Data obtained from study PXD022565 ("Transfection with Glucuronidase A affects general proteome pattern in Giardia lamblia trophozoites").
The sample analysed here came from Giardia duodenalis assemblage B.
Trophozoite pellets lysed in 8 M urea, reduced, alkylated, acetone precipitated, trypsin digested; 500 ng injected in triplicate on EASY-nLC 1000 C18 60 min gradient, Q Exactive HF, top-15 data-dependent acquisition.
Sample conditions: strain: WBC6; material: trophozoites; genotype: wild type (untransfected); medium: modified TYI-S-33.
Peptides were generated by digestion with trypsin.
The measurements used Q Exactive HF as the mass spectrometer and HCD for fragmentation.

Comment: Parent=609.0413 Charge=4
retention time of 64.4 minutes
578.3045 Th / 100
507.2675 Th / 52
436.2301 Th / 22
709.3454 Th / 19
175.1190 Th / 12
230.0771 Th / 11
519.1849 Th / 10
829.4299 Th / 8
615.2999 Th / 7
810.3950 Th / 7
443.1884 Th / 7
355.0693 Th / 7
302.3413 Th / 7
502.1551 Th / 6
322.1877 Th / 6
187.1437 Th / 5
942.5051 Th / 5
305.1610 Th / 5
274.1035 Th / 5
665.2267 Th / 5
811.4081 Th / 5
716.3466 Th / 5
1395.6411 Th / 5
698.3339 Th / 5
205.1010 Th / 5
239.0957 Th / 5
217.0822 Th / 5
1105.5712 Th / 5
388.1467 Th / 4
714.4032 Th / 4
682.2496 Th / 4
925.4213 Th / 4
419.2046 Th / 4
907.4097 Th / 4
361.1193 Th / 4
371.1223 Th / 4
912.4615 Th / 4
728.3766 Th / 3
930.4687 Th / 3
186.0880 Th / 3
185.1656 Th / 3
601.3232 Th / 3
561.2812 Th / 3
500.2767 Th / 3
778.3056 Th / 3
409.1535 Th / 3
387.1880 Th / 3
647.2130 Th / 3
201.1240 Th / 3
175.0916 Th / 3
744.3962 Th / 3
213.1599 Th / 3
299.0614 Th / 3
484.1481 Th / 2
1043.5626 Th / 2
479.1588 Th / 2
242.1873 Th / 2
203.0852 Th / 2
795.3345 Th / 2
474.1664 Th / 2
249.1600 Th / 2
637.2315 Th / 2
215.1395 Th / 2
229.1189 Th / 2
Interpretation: SADNMYLTIKEEIDTMAANFR, 0.99
Molecular formula: C104H165N27O36S2
Calculated mass: 2432.1352 Da
Mass error: +0.4 ppm
Matched intensity: 75%
Bonds covered: 14 of 20
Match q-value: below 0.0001
Order not shown by the fragments: S1-D3, T8-E12
Fragment matches:
y1	175.12
y2	322.19
y3	436.23
y4	507.27
y5	578.30
y6	709.35
y7	810.40
y8	925.42
b3	274.10
b4	388.15
b5	519.18
b6	682.25
b7	795.33
b12	1395.64
b12^2	698.33
y2-NH3	305.16
y3-NH3	419.20
y5-NH3	561.28
y8-H2O	907.41
b4-NH3	371.12
b5-NH3	502.16
b6-NH3	665.23
b7-NH3	778.31
internal-MA-CO	175.09
internal-AN	186.09
internal-LT-CO	187.14
internal-ID-CO	201.12
internal-MA	203.09
internal-LT	215.14
internal-DT	217.08
internal-ID	229.12
internal-DN	230.08
internal-IK	242.19
internal-DNM	361.12
internal-KEE	387.19
internal-NMY	409.15